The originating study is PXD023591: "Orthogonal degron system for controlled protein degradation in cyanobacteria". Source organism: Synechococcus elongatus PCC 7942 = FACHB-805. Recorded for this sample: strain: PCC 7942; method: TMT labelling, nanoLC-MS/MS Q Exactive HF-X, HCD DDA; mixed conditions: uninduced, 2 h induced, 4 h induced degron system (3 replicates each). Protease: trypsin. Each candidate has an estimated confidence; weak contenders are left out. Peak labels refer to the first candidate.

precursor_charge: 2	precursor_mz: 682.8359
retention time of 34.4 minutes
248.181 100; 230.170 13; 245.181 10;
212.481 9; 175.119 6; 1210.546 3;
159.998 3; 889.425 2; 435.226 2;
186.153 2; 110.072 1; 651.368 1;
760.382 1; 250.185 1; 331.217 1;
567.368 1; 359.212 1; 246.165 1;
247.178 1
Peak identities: 175.119 is y1 +R, 359.212 is b1 +(tmt)-E, 760.382 is b4 +SWQ, 889.425 is b5 +E, 331.217 is a1, 230.170 is tag ion
Sequences that fit:
1. (tmt)-ESWQEVSDR | 90%
Chemical formula: C55[13C]4H90N15[15N]O21
Calculated mass: 1363.6571 Da
Error: +0.1 ppm
Matched intensity: 15%
Cleavages seen: 4 of 8
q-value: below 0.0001
Measured neutral mass: 1363.657 Da